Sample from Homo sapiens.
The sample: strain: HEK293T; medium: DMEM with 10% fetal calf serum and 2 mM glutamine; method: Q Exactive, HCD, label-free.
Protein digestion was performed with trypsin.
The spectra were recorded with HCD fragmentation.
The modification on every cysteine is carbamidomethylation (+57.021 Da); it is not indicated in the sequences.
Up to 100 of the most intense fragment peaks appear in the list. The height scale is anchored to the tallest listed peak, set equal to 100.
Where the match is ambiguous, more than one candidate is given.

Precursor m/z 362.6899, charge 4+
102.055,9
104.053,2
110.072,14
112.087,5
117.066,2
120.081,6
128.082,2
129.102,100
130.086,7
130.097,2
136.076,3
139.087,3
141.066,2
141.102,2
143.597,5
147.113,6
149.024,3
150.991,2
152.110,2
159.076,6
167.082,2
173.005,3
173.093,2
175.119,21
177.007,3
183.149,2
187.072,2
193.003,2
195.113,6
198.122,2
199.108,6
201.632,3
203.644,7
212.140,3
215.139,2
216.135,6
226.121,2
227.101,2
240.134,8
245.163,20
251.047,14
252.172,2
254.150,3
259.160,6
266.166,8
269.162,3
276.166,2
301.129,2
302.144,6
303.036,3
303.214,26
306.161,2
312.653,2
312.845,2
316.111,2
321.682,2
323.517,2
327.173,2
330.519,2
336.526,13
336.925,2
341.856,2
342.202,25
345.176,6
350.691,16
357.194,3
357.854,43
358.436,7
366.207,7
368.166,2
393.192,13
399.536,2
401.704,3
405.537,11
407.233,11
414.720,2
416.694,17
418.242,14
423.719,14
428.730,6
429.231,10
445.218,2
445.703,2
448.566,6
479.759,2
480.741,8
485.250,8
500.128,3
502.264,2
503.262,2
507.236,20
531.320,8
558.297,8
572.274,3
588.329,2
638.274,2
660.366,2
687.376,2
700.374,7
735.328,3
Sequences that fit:
- SKEEKDAELDKR	0.99
Modified residues: none
Mass error: -0.6 ppm
Intensity explained: 22%
Bond coverage: 9 of 11
Residues the ladder does not order: S1-K2, E4-K5
Fragment ions:
y1 +R	175.119
y2 +K	303.214
y2++	152.110
y3 +D	418.242
y4 +L	531.320
y4++	266.166
y5 +E	660.366
y6++ +A	366.207
y7++ +D	423.719
b2 +SK	216.135
b3 +E	345.176
b3++	173.093
y2-NH3++	143.597
y5-H2O++	321.682
b2-H2O	198.122
b2-NH3	199.108
precursor-NH3++++	358.436
DAE internal	316.111
imm(E)	102.055
imm(R-NH3)	112.087